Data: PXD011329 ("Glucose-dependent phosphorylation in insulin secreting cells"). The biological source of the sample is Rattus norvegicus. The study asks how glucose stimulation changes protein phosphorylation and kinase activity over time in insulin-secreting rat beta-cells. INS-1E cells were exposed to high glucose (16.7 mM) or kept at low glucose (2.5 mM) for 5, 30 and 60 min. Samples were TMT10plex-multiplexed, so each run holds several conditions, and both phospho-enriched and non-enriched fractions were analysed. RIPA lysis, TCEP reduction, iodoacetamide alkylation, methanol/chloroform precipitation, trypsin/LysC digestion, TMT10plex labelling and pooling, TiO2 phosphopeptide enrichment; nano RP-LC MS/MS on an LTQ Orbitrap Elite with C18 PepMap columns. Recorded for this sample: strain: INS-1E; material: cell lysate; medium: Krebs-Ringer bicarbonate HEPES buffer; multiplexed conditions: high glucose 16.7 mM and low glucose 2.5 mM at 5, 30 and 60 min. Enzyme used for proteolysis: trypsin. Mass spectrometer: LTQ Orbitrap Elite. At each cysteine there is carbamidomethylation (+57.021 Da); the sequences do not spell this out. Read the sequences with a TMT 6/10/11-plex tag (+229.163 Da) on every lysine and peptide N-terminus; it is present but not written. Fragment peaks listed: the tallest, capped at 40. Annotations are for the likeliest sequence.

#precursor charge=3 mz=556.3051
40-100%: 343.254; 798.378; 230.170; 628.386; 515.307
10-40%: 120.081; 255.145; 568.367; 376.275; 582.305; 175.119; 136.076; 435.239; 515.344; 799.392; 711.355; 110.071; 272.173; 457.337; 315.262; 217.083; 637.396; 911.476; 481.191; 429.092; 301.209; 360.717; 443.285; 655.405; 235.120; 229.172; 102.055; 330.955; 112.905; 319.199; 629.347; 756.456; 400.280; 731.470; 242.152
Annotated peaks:
b1	343.25
y6	798.38
cleaved tag	230.17
immonium F	120.08
y2-17	255.15
b3	568.37
y4	582.31
y1	175.12
immonium Y	136.08
y3	435.24
y5	711.36
y2	272.17
a1	315.26
int. SE	217.08
b4-18	637.40
y7	911.48
b4	655.41
immonium E	102.06
b5	756.46
Best hit: IPQSTLSEFYPR, firm, 99%
Modifications: only the fixed ones; Intensity explained: 59%; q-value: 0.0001; Residues whose order the peaks leave open: P2-Q3